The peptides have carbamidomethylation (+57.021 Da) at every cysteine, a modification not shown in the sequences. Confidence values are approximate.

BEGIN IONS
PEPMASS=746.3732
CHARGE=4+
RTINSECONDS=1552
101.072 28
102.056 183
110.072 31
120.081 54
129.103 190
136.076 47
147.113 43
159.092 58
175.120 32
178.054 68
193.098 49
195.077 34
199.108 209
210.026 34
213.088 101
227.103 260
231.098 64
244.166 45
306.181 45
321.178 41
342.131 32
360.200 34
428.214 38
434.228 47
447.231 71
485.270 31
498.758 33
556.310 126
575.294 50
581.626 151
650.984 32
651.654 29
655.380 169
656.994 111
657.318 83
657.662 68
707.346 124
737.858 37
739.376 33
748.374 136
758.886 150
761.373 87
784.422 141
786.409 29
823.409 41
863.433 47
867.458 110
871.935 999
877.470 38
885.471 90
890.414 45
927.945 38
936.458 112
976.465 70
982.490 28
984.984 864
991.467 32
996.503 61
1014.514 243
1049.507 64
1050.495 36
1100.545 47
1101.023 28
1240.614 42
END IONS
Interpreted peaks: 101.072 imm Q, 102.056 imm E, 159.092 imm W, 175.120 y1, 199.108 int(EP-CO), 213.088 int(ET-H2O), 227.103 int(EP), 231.098 int(ET), 360.200 y3, 428.214 int(VEQA), 447.231 y4, 485.270 b4, 498.758 b9-H2O²⁺, 556.310 b5, 575.294 y5, 581.626 y14³⁺, 655.380 b6, 656.994 y16³⁺, 657.318 y22⁴⁺, 758.886 y12²⁺, 761.373 y6, 784.422 b7, 823.409 y13²⁺, 867.458 b8-H2O, 871.935 y14²⁺, 885.471 b8, 890.414 y7, 927.945 y15-NH3²⁺, 936.458 y15²⁺, 976.465 y16-NH3²⁺, 984.984 y16²⁺, 991.467 y8, 996.503 b17²⁺, 1014.514 b9, 1049.507 y17²⁺, 1240.614 b11
Candidate peptides:
#1 KVEQAVETEPEPELRQQTEWQSGQR (0.99)
Elemental formula: C126H200N38O46; Mass error: +5.3 ppm; Explained intensity: 77%; Protein: Apolipoprotein E (APOE, P02649); Residues: 19-43; Observed mass: 2981.464 Da; Residues the ladder does not order: K1-E3, L14-Q17, G23-Q24

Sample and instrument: Sample organism: Homo sapiens. Experimental condition: material: macrophage secretome; strain: primary macrophages; method: LC-MS/MS, Q Exactive. The fragments were produced by HCD.